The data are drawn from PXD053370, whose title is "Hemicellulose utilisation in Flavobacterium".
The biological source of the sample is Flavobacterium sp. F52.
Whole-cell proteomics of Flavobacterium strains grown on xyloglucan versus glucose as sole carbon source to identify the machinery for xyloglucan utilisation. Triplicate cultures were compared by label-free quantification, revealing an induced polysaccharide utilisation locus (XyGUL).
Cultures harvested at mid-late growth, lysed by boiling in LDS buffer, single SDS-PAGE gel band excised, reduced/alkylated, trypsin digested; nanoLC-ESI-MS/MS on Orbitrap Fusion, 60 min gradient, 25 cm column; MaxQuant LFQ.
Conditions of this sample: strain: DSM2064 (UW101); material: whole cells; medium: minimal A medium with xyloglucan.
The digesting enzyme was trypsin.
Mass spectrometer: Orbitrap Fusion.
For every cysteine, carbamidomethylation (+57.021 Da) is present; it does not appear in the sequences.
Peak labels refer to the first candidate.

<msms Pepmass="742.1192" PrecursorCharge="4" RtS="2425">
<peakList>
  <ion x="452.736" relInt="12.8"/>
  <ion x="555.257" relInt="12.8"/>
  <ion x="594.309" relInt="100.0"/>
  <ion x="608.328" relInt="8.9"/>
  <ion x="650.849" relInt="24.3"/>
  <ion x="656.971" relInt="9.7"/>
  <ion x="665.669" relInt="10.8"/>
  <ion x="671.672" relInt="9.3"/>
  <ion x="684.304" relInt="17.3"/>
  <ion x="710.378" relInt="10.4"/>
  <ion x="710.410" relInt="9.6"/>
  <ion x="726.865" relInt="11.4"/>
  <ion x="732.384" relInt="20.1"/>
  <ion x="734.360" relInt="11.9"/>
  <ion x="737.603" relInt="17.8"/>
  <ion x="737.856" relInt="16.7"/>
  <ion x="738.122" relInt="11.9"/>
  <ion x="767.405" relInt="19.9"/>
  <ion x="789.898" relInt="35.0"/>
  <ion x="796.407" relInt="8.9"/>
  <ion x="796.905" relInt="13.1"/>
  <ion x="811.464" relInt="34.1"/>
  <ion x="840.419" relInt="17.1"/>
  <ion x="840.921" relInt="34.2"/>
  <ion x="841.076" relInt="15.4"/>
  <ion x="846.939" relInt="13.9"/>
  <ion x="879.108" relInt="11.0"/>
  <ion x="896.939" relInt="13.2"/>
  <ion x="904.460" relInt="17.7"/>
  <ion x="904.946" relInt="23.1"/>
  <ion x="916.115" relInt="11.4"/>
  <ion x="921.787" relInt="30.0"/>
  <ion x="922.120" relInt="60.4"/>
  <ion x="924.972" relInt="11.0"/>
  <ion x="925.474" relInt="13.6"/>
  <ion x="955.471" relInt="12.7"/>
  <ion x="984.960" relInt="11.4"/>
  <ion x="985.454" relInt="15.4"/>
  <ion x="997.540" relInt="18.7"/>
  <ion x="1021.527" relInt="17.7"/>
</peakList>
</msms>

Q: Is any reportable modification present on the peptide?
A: The answer is no.

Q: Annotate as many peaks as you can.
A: 710.378 y6 | 767.405 y7 +G | 904.460 y8 +H | 452.736 y8(2+) | 594.309 y11(2+) +PSV | 650.849 y12(2+) +L | 732.384 y13(2+) +Y | 789.898 y14(2+) +D | 840.419 y15(2+) +T | 904.946 y16(2+) +E | 984.960 y17(2+) +C | 656.971 y17(3+) | 841.076 y21(3+) | 921.787 y23(3+) +EI | 955.471 y24(3+) +T | 811.464 b7 | 997.540 b8 +W | 737.603 precursor-H2O(4+) | 737.856 precursor-NH3(4+) | 840.921 y15(2+)+i | 922.120 y23(3+)+i | 985.454 y17(2+)+i

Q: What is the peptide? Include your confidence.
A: TTEIRPIWCETDYLPSVHGSSLFTR - 0.99